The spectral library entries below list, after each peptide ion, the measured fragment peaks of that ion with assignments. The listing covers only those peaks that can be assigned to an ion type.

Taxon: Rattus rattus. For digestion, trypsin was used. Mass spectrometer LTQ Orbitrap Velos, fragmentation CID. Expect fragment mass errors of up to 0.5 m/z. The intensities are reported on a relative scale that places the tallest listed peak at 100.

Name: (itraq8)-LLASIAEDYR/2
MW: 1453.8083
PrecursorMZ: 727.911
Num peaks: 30
321.24 5 y(2)-NH3
338.26 100 y(2)
390.37 6 a(1)
418.35 38 b(1)
419.40 3 b(1) isotope
453.24 7 y(3)
531.37 19 b(2)
532.37 4 b(2) isotope
582.36 3 y(4)
602.46 20 b(3)
603.53 3 b(3) isotope
653.39 7 y(5)
671.59 5 b(4)-H2O
689.60 6 b(4)
766.46 7 y(6)
784.64 9 b(5)-H2O
785.70 3 b(5)-H2O isotope
802.61 7 b(5)
853.46 22 y(7)
854.53 7 y(7) isotope
873.65 8 b(6)
874.81 3 b(6) isotope
924.50 29 y(8)
925.47 12 y(8) isotope
1002.64 10 b(7)
1003.63 4 b(7) isotope
1037.57 44 y(9)
1038.55 25 y(9) isotope
1117.69 87 b(8)
1118.69 37 b(8) isotope
Assignment confidence: very strong, 99%

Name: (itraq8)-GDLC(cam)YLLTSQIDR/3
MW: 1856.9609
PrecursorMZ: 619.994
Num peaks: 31
290.22 21 y(2)
403.32 29 y(3)
404.32 7 y(3) isotope
407.92 6 y(7)-H2O++
416.76 7 y(7)++
457.36 23 b(5)++
464.30 6 y(8)-H2O++
513.90 74 b(6)++
531.29 28 y(4)
532.34 10 y(4) isotope
570.45 46 b(7)++
590.44 15 b(3)
655.50 38 b(9)-H2O++
664.55 7 b(9)++
719.47 100 y(6)
720.45 27 y(6) isotope
728.66 20 b(10)++
750.45 34 b(4)
751.54 8 b(4) isotope
785.22 66 b(11)++
832.54 33 y(7)
833.59 18 y(7) isotope
842.69 23 b(12)++
913.52 73 b(5)
914.52 22 b(5) isotope
927.64 12 y(8)-H2O
945.66 6 y(8)
1026.60 60 b(6)
1027.57 26 b(6) isotope
1139.64 13 b(7)
1140.67 6 b(7) isotope
Assignment confidence: very strong, 99%

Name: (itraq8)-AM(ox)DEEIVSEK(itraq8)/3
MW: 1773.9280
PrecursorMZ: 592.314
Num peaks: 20
334.55 9 y(3)++
383.98 9 y(4)++ or b(4)++
449.12 18 b(5)++
451.49 66 y(1)
452.47 10 y(1) isotope
505.50 66 b(6)++
554.97 80 b(7)++
598.45 13 b(8)++
649.34 7 y(3)-H2O
650.35 3 y(3)-H2O isotope
653.96 12 b(9)-H2O++
667.37 100 y(3)
668.32 22 y(3) isotope
748.37 4 y(4)-H2O
766.33 20 y(4)
896.15 46 b(5)
897.10 17 b(5) isotope
1008.50 4 y(6)
1009.19 44 b(6)
1010.12 23 b(6) isotope
Assignment confidence: very strong, 99%